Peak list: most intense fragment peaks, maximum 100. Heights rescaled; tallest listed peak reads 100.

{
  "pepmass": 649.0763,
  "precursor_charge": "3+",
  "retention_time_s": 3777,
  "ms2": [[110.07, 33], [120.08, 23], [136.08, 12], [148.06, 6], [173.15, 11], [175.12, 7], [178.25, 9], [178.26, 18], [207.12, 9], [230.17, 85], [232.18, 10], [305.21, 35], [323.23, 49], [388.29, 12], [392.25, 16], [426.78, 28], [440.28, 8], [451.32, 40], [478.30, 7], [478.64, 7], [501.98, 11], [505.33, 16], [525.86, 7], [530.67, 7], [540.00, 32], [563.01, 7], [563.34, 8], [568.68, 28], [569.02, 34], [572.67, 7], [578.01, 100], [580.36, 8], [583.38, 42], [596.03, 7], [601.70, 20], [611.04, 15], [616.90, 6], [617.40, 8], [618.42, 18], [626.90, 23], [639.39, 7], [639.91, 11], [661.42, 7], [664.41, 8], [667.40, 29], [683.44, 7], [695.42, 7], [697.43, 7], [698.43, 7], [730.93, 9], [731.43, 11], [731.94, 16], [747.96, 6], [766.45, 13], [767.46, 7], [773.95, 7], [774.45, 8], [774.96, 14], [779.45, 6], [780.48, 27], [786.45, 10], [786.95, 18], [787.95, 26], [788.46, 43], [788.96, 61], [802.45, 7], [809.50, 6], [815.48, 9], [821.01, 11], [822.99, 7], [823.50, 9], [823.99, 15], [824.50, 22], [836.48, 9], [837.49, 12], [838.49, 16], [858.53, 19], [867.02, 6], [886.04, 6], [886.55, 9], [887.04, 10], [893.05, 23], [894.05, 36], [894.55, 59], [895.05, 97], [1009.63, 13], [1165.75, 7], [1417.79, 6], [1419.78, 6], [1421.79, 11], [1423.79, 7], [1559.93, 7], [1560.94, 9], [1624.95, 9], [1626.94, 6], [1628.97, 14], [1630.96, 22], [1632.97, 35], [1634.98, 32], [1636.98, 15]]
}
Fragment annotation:
451.32: y1
580.36: y2
667.40: y3
780.48: y4
664.41: y6 2+
392.25: b1
505.33: b2
618.42: b3
525.86: b4 2+
1165.75: b5
583.38: b5 2+
683.44: b7 2+
747.96: b8 2+
305.21: cleaved tag
Match: (+304.21)-SLLK(+304.21)DISEK(+304.21)
Estimated confidence: 90%
Alternative assignments: none close
Modified residues: a TMTpro tag on the N-terminus, a TMTpro tag on K4 and a TMTpro tag on K9 | Error: -0.3 ppm | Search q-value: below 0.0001

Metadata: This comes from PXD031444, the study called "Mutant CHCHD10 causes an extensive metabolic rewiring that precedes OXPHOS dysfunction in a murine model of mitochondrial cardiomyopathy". The sample under study is from Mus musculus. Protease used: trypsin. MS instrument: Orbitrap Fusion Lumos | fragmentation: HCD.